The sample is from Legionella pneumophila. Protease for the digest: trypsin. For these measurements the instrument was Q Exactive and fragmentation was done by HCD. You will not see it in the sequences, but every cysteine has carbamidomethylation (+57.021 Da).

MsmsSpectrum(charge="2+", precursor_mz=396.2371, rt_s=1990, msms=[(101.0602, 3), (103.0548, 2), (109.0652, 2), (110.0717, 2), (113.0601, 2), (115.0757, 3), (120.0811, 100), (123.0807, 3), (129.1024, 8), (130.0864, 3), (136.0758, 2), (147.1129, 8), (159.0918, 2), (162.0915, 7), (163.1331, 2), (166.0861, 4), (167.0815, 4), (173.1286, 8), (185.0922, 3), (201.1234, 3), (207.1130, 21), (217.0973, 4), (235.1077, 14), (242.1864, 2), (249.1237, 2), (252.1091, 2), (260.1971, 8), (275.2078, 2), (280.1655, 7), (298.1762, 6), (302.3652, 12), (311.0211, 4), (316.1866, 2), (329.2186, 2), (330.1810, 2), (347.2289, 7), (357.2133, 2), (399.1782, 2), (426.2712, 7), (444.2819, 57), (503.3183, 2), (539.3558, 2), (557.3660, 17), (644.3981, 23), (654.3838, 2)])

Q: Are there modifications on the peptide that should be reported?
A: No.

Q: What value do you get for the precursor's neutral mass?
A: With 1.00728 as the proton mass, (m/z − 1.00728) × 2 = 790.460 Da.

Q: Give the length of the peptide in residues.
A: Its length is 7 residues.

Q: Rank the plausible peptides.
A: FSIPSLK
Est. probability: 99%

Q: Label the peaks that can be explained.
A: {"imm F": 120.0811, "y1-H2O": 129.1024, "y1-NH3": 130.0864, "y1": 147.1129, "int PS-H2O": 167.0815, "int SI-CO": 173.1286, "int PS": 185.0922, "int SI": 201.1234, "a2": 207.1130, "b2-H2O": 217.0973, "b2": 235.1077, "y2-H2O": 242.1864, "y2": 260.1971, "int SIP-H2O": 280.1655, "int SIP": 298.1762, "y3-H2O": 329.2186, "b3-H2O": 330.1810, "y3": 347.2289, "y4-H2O": 426.2712, "y4": 444.2819, "y5-H2O": 539.3558, "y5": 557.3660, "y6": 644.3981}

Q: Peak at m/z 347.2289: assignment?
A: You are looking at y3 at m/z 347.2289, which corresponds to the last 3 residues (SLK), charge 1+.

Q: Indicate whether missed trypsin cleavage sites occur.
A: No site was missed.